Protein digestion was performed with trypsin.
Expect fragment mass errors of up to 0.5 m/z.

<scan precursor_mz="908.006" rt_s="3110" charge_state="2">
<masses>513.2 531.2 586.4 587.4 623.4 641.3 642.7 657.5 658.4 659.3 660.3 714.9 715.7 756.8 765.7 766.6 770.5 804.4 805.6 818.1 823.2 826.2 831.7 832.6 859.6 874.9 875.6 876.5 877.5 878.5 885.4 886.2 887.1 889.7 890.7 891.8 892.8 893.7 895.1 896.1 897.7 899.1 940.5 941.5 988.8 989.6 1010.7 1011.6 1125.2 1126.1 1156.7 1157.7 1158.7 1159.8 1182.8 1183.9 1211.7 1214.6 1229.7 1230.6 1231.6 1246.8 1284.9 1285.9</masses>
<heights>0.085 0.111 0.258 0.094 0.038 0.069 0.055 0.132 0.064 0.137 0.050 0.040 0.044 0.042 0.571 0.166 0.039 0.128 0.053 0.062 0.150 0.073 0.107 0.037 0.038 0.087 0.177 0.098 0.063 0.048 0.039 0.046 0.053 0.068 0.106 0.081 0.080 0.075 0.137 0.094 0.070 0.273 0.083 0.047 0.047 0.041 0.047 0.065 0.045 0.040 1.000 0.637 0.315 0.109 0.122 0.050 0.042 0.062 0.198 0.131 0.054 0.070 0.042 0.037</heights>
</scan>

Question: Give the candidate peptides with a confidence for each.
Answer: AVDTGSKPAIAFAPTGLAK
Posterior probability: 99%

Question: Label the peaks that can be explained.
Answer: 513.2 (b6-H2O) | 531.2 (b6) | 586.4 (y6) | 587.4 (y6 iso1) | 641.3 (b7-H2O) | 657.5 (y7) | 658.4 (y7 iso1) | 659.3 (b7) | 660.3 (b7 iso1) | 765.7 (y16^2) | 804.4 (y8) | 805.6 (y8 iso1) | 823.2 (y17^2) | 875.6 (y9) | 876.5 (y9 iso1) | 899.1 (p-H2O^2) | 940.5 (b10) | 941.5 (b10 iso1) | 1011.6 (b11) | 1156.7 (y12) | 1157.7 (y12 iso1) | 1211.7 (b13-H2O) | 1229.7 (b13) | 1230.6 (b13 iso1) | 1284.9 (y13) | 1285.9 (y13 iso1)

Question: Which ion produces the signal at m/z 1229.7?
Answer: At m/z 1229.7 the ion is b13, which denotes the first 13 residues (AVDTGSKPAIAFA), charge 1+.

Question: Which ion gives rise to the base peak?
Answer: What appears at m/z 1156.7 is y12, namely the last 12 residues (PAIAFAPTGLAK), charge 1+.

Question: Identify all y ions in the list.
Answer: y6, y7, y8, y9, y12, y13, y16 and y17.

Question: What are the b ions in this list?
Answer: b6, b7, b10, b11 and b13.